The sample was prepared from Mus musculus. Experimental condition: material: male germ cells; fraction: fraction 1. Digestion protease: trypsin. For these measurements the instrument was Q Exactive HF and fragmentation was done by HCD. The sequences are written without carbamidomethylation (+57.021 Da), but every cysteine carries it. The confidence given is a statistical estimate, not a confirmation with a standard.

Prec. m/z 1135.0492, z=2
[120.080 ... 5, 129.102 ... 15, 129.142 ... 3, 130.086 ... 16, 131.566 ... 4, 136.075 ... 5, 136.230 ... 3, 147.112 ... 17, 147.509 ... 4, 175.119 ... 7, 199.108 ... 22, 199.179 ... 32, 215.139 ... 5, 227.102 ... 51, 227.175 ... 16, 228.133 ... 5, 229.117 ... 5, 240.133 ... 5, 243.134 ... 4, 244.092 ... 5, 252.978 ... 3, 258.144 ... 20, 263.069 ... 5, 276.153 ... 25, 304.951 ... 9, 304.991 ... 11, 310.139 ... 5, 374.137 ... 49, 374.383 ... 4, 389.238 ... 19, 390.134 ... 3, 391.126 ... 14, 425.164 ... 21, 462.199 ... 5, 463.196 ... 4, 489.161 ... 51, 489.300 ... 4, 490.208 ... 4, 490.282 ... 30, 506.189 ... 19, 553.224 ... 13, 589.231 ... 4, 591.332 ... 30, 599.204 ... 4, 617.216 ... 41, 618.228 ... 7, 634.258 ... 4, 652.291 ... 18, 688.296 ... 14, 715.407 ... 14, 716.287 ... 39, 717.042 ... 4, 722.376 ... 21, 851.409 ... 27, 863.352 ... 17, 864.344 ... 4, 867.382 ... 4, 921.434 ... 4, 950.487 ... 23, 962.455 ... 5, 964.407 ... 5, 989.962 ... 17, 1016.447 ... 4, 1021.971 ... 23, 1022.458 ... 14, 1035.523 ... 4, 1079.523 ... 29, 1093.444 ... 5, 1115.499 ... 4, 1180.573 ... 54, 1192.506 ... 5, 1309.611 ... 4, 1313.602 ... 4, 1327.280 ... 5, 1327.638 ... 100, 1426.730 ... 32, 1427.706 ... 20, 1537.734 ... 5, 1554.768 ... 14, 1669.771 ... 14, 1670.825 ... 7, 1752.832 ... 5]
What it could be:
1. LIPEM(ox)DQVFTEVEMTTLEK, 0.99
Calculated mass: 2268.0905 Da
Intensity explained: 70%
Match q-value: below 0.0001
Observed mass: 2268.084 Da
Residues whose order the peaks leave open: P3-M5
Fragment ions: {"imm(F)": 120.080, "y(1)-H2O": 129.102, "y(1)-NH3": 130.086, "y(1)": 147.112, "int PE-CO": 199.108, "a(2)": 199.179, "int TL": 215.139, "int PE": 227.102, "b(2)": 227.175, "int QV": 228.133, "int EV": 229.117, "int LE": 243.134, "int DQ": 244.092, "y(2)-H2O": 258.144, "int M(ox)D": 263.069, "y(2)": 276.153, "int PEM(ox)": 374.137, "y(3)": 389.238, "int M(ox)DQ": 391.126, "int PEM(ox)D": 489.161, "y(4)": 490.282, "y(5)": 591.332, "int PEM(ox)DQV": 716.287, "y(6)": 722.376, "y(7)": 851.409, "y(8)": 950.487, "y(17)-CH4SO²⁺": 989.962, "y(17)²⁺": 1021.971, "y(9)": 1079.523, "y(10)": 1180.573, "y(11)-H2O": 1309.611, "y(11)": 1327.638, "y(12)": 1426.730, "y(13)-NH3": 1537.734, "y(13)": 1554.768, "y(14)": 1669.771, "y(15)-CH4SO": 1752.832}